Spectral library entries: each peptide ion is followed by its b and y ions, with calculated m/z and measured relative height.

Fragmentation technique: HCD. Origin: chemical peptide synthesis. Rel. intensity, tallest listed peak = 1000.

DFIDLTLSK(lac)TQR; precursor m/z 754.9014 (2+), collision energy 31
#1 175.1190  380 = y1
#2 263.1026  1000 = b2
#3 303.1775  155 = y2
#4 376.1867  283 = b3
#5 404.2252  271 = y3
#6 491.2137  386 = b4
#7 567.3117  8 = y9(2+)
#8 604.3413  179 = y4
#9 691.3734  678 = y5
#10 705.3454  59 = b6
#11 804.4574  701 = y6
#12 905.5051  707 = y7
#13 1018.5891  252 = y8
#14 1133.6161  619 = y9
#15 1246.7002  17 = y10

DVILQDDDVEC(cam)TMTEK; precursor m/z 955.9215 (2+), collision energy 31
#1 147.1128  233 = y1
#2 215.1026  1000 = b2
#3 276.1554  102 = y2
#4 328.1867  854 = b3
#5 377.2031  210 = y3
#6 441.2708  96 = b4
#7 508.2436  131 = y4
#8 569.3293  23 = b5
#9 609.2913  103 = y5
#10 614.2470  30 = y10(2+)
#11 735.7898  12 = y12(2+)
#12 769.3219  107 = y6
#13 792.3318  7 = y13(2+)
#14 799.3832  9 = b7
#15 898.3645  230 = y7
#16 914.4102  22 = b8
#17 997.4329  128 = y8
#18 1013.4786  3 = b9
#19 1112.4598  79 = y9
#20 1227.4868  125 = y10
#21 1342.5137  319 = y11
#22 1470.5723  141 = y12
#23 1583.6564  104 = y13
#24 1635.6876  5 = b14

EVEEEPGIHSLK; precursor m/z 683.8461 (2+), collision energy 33
#1 147.1128  65 = y1
#2 229.1183  180 = b2
#3 260.1969  26 = y2
#4 327.7003  3 = y6(2+)
#5 347.2289  115 = y3
#6 358.1609  83 = b3
#7 376.2267  126 = y7(2+)
#8 440.7480  5 = y8(2+)
#9 484.2878  222 = y4
#10 487.2035  48 = b4
#11 569.7906  31 = y10(2+)
#12 597.3719  38 = y5
#13 616.2460  17 = b5
#14 619.3248  11 = y11(2+)
#15 654.3933  81 = y6
#16 751.4461  1000 = y7
#17 880.4887  148 = y8
#18 883.4044  8 = b8
#19 1009.5313  198 = y9
#20 1020.4633  9 = b9
#21 1107.4952  6 = b10
#22 1138.5739  299 = y10
#23 1220.5793  4 = b11
#24 1237.6423  8 = y11

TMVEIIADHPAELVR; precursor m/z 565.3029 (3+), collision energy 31
#1 175.1190  272 = y1
#2 233.0954  1000 = b2
#3 274.1874  40 = y2
#4 294.1792  3 = y5(2+)
#5 332.1638  146 = b3
#6 342.7056  93 = y6(2+)
#7 387.2714  72 = y3
#8 411.2350  285 = y7(2+)
#9 461.2065  65 = b4
#10 468.7485  94 = y8(2+)
#11 504.2671  303 = y9(2+)
#12 516.3140  54 = y4
#13 560.8091  558 = y10(2+)
#14 574.2905  30 = b5
#15 587.3511  94 = y5
#16 589.7974  2 = b11(2+)
#17 617.3511  332 = y11(2+)
#18 681.8724  365 = y12(2+)
#19 684.4039  932 = y6
#20 687.3746  6 = b6
#21 731.4066  426 = y13(2+)
#22 760.3949  7 = b14(2+)
#23 796.9269  11 = y14(2+)
#24 821.4628  401 = y7
#25 873.4387  8 = b8
#26 936.4897  228 = y8
#27 1007.5269  351 = y9
#28 1120.6110  214 = y10
#29 1233.6949  28 = y11
#30 1362.7375  3 = y12

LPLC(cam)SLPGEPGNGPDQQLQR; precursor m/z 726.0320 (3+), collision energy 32
#1 175.1190  481 = y1
#2 211.1441  144 = b2
#3 303.1775  287 = y2
#4 324.2282  42 = b3
#5 336.6930  7 = y5(2+)
#6 416.2616  291 = y3
#7 442.7329  283 = y7(2+)
#8 471.2436  181 = y8(2+)
#9 484.2588  107 = b4
#10 528.2651  62 = y9(2+)
#11 544.3202  203 = y4
#12 556.7758  39 = y10(2+)
#13 571.2908  281 = b5
#14 605.3022  1000 = y11(2+)
#15 672.3787  361 = y5
#16 684.3749  421 = b6
#17 746.8606  83 = y14(2+)
#18 781.4277  6 = b7
#19 787.4057  187 = y6
#20 838.4492  212 = b8
#21 884.4584  440 = y7
#22 941.4799  472 = y8
#23 967.4918  346 = b9
#24 1055.5228  128 = y9
#25 1112.5443  97 = y10
#26 1121.5659  12 = b11
#27 1209.5970  157 = y11
#28 1235.6089  19 = b12
#29 1292.6304  9 = b13
#30 1395.6611  5 = y13

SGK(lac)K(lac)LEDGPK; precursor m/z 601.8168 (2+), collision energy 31
#1 145.0608  96 = b2
#2 147.1128  68 = y1
#3 244.1656  122 = y2
#4 301.1870  681 = y3
#5 345.1768  759 = b3
#6 416.2140  233 = y4
#7 429.7320  51 = y7(2+)
#8 529.7900  264 = y8(2+)
#9 545.2566  493 = y5
#10 558.3008  103 = y9(2+)
#11 658.3406  820 = y6
#12 858.4567  1000 = y7
#13 902.4465  28 = b7
#14 1058.5729  81 = y8
#15 1115.5942  4 = y9

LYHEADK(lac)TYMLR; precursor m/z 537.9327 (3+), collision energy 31
#1 175.1190  383 = y1
#2 210.1254  33 = y3(2+)
#3 277.1547  49 = b2
#4 288.2030  286 = y2
#5 291.6570  43 = y4(2+)
#6 414.2136  111 = b3
#7 419.2435  635 = y3
#8 442.2390  50 = y6(2+)
#9 465.2218  27 = b7(2+)
#10 515.7457  65 = b8(2+)
#11 543.2562  141 = b4
#12 582.3068  1000 = y4
#13 597.2773  25 = b9(2+)
#14 614.2933  96 = b5
#15 668.3217  45 = y10(2+)
#16 683.3545  522 = y5
#17 719.3396  8 = b11(2+)
#18 729.3203  265 = b6
#19 749.8534  56 = y11(2+)
#20 883.4706  10 = y6
#21 929.4363  166 = b7
#22 998.4976  12 = y7
#23 1030.4840  51 = b8
#24 1069.5347  5 = y8
#25 1193.5474  13 = b9
#26 1198.5773  12 = y9

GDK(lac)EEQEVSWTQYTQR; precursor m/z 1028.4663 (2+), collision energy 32
#1 173.0557  7 = b2
#2 175.1190  203 = y1
#3 303.1775  68 = y2
#4 373.1718  550 = b3
#5 404.2252  353 = y3
#6 502.2144  207 = b4
#7 567.2885  396 = y4
#8 631.2570  128 = b5
#9 695.3471  321 = y5
#10 713.3415  11 = y11(2+)
#11 745.3257  7 = b12(2+)
#12 759.3156  71 = b6
#13 777.8628  16 = y12(2+)
#14 796.3948  426 = y6
#15 877.3812  4 = b14(2+)
#16 888.3582  156 = b7
#17 941.4105  18 = b15(2+)
#18 982.4741  394 = y7
#19 987.4266  105 = b8
#20 1069.5061  1000 = y8
#21 1074.4586  29 = b9
#22 1168.5746  408 = y9
#23 1297.6172  374 = y10
#24 1361.5856  31 = b11
#25 1425.6757  108 = y11
#26 1554.7183  118 = y12
#27 1683.7609  19 = y13
#28 1998.9039  9 = y15

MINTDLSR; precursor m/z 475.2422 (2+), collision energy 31
#1 175.1190  517 = y1
#2 245.1318  208 = b2
#3 262.1510  82 = y2
#4 359.1747  30 = b3
#5 375.2350  228 = y3
#6 490.2620  96 = y4
#7 575.2494  11 = b5
#8 591.3097  194 = y5
#9 688.3334  121 = b6
#10 705.3526  1000 = y6
#11 818.4366  141 = y7